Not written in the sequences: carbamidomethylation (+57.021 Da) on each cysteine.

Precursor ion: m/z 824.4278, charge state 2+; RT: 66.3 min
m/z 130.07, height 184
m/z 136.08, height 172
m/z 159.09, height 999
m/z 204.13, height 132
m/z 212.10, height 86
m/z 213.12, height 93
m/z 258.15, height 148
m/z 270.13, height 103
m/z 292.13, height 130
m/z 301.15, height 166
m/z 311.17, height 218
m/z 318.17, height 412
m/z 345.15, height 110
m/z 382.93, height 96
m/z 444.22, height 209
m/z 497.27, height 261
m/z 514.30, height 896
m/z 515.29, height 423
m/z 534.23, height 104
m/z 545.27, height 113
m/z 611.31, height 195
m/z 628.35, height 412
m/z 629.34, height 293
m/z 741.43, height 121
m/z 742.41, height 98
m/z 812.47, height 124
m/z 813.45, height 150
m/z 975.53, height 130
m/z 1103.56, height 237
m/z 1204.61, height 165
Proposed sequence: TGVWTGAYAINPVNGK
Conf.: confident
Modifications: none
Mass error: -0.4 ppm
Bond coverage: 10 of 15
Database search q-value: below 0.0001
Species: Streptococcus pneumoniae
Stretches of unproven order: T1-V3, G6-A7, P12-V13, G15-K16
Assignments: 204.13 = y2; 318.17 = y3; 514.30 = y5; 628.35 = y6; 741.43 = y7; 812.47 = y8; 975.53 = y9; 1204.61 = y12; 258.15 = b3; 444.22 = b4; 545.27 = b5; 301.15 = y3-NH3; 497.27 = y5-NH3; 611.31 = y6-NH3; 212.10 = int(NP); 311.17 = int(NPV); 136.08 = Imm-Y; 159.09 = Imm-W

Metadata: Species listed for the study: Streptococcus pneumoniae TIGR4 and Streptococcus pneumoniae D39. The sample: strain: D39; genotype: wild type; material: cell lysate; extract: size-exclusion fractions 4-5, >10 kDa, SDS-PAGE band. Digestion: trypsin. Spectra were acquired on Q Exactive HF.